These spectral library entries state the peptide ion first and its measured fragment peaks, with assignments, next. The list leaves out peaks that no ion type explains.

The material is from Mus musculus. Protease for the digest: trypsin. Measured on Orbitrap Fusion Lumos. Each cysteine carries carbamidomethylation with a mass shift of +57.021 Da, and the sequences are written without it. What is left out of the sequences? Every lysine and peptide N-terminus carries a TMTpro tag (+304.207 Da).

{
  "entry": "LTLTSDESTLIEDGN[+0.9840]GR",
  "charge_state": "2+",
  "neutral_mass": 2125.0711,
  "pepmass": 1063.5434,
  "mz": [112.087, 158.092, 175.119, 215.114, 232.140, 304.113, 305.214, 329.156, 330.140, 347.166, 387.162, 390.303, 404.189, 418.298, 433.156, 519.215, 519.346, 614.420, 632.429, 648.258, 733.476, 761.341, 935.537, 936.541, 975.470, 1055.036, 1191.547, 1234.650, 1252.660],
  "rel": [295, 986, 1384, 647, 10000, 208, 1583, 399, 298, 460, 518, 2118, 5967, 2998, 216, 931, 1718, 236, 1064, 217, 708, 251, 414, 475, 213, 221, 1776, 552, 438],
  "ion": ["imm. R-NH3", "y1-NH3", "y1", "y2-NH3", "y2", "internal TSD", "tag ion", "y3-H2O", "y3-NH3", "y3", "y4-NH3", "a1", "y4", "b1", "internal TSDE", "y5", "b2", "b3-H2O", "b3", "y6", "b4", "y7", "b6", "b6+i", "y9", "parent-NH3²⁺", "y11", "b9-H2O", "b9"]
}
Confidence: 99%

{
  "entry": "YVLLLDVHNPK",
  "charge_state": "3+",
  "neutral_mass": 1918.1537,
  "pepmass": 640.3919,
  "mz": [110.071, 136.076, 237.134, 252.109, 305.214, 342.202, 351.177, 400.241, 440.283, 451.320, 468.278, 507.291, 548.373, 567.346, 644.406, 662.416, 680.430, 793.514, 799.474, 881.513, 906.597, 1021.624, 1120.692],
  "rel": [4180, 762, 741, 1333, 2472, 357, 489, 427, 426, 7490, 2196, 4028, 10000, 2930, 412, 1664, 5537, 3979, 424, 518, 1121, 6655, 1664],
  "ion": ["imm. H", "imm. Y", "internal VH", "internal HN", "tag ion", "internal LLD", "internal VHN", "y4²⁺", "a1", "y1", "b1", "y6²⁺", "y2", "b2", "y3-H2O", "y3", "b3", "b4", "y4", "y5-NH3", "b5", "b6", "b7"]
}
Confidence: 99%

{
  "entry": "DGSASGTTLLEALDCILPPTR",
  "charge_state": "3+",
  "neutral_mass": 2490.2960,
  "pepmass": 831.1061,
  "mz": [175.119, 215.139, 229.118, 243.134, 276.064, 305.214, 314.171, 356.193, 373.219, 389.148, 420.241, 452.261, 453.245, 470.272, 564.294, 583.355, 617.321, 635.331, 696.439, 704.354, 722.363, 761.374, 779.384, 856.469, 862.421, 880.432, 963.469, 971.495, 981.479, 1066.566, 1076.553, 1084.576, 1094.563, 1155.615, 1207.647, 1284.658, 1336.689, 1397.740, 1407.723],
  "rel": [1039, 338, 266, 609, 311, 475, 635, 522, 526, 289, 480, 297, 1479, 10000, 756, 958, 318, 1741, 316, 812, 1360, 743, 782, 1421, 1512, 1357, 6196, 1368, 2314, 273, 3923, 948, 2520, 1069, 1560, 1008, 909, 692, 274],
  "ion": ["y1", "internal TL", "internal LD", "internal LE", "internal DC", "tag ion", "internal LEA", "y3-NH3", "y3", "internal LDC", "b1", "y4-H2O", "y4-NH3", "y4", "b3", "y5", "b4-H2O", "b4", "y6", "b5-H2O", "b5", "b6-H2O", "b6", "y7", "b7-H2O", "b7", "b8-H2O", "y8", "b8", "y9-H2O", "b9-H2O", "y9", "b9", "y10", "b10", "y11", "b11", "y12", "b12"]
}
Confidence: 99%